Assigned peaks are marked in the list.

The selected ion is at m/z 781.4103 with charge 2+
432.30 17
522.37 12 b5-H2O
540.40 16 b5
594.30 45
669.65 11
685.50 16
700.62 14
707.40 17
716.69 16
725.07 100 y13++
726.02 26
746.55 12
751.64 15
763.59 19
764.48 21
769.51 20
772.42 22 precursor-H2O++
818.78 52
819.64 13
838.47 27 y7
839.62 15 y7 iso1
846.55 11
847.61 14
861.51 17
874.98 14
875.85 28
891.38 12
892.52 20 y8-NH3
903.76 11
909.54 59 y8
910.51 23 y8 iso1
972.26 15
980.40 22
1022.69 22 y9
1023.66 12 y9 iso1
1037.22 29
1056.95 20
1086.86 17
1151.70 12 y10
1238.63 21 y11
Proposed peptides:
* IPLSEIASDDNFLK | high, 99%
Elemental formula: C70H112N16O24 | Calculated monoisotopic mass: 1560.8035 Da | Precursor mass error: +1.6 ppm | Bond coverage: 6 of 13 | Precursor neutral mass: 1560.806 Da

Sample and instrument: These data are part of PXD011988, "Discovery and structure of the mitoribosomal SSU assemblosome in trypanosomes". The sample was prepared from Trypanosoma brucei brucei TREU927. The protease here was trypsin. Instrument used: LTQ Orbitrap Elite. Expect fragment mass errors of up to 0.5 m/z.